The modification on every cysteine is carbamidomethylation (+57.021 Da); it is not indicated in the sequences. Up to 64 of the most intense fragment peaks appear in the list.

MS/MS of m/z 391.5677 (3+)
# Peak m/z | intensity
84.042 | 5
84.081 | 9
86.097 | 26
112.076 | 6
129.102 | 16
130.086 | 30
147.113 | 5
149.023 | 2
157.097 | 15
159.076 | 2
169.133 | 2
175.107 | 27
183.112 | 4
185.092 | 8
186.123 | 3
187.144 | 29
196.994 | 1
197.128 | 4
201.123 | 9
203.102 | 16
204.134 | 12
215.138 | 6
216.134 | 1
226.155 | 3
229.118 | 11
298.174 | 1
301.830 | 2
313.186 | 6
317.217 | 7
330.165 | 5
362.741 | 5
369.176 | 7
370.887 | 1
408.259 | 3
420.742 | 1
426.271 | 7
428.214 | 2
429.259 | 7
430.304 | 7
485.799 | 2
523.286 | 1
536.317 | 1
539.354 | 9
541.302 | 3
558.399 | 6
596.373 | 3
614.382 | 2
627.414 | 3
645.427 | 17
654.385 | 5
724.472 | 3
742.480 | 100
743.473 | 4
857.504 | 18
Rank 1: TTIDPSKLIGK (0.99)
Theoretical neutral mass: 1171.6812 Da
Mass error: +0.0 ppm
Explained intensity: 86%
Backbone bonds with an ion: 9 of 10
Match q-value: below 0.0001
Precursor neutral mass: 1171.681 Da
Fragment ions:
147.11: y1
204.13: y2
317.22: y3
430.30: y4
558.40: y5
645.43: y6
742.48: y7
857.50: y8
429.26: y8++
485.80: y9++
203.10: b2
129.10: y1-H2O
130.09: y1-NH3
186.12: y2-H2O
627.41: y6-H2O
724.47: y7-H2O
362.74: y7-H2O++
420.74: y8-NH3++
185.09: b2-H2O
298.17: b3-H2O
175.11: a2
187.14: TI-CO internal
197.13: TI-H2O internal
201.12: ID-CO internal
215.14: TI internal
216.13: SK internal
229.12: ID internal
313.19: PSK internal
330.17: TID internal
426.27: PSKL internal
428.21: DPSK internal
539.35: PSKLI internal
596.37: PSKLIG internal
84.08: Imm-K-NH3
86.10: Imm-L/I

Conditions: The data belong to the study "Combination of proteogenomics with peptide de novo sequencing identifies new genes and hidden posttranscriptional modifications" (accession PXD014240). Sample species: Sordaria macrospora. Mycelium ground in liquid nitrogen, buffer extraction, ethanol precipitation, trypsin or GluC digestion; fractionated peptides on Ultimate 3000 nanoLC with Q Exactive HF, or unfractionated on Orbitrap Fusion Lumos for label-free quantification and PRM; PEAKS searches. Conditions of this sample: strain: R19027 (wild type); genotype: wild type; genome: PRJNA391581; material: mycelium; time: 7 days; medium: BMM liquid medium; method: trypsin digestion, pH 8. Proteins were subjected to digestion with trypsin.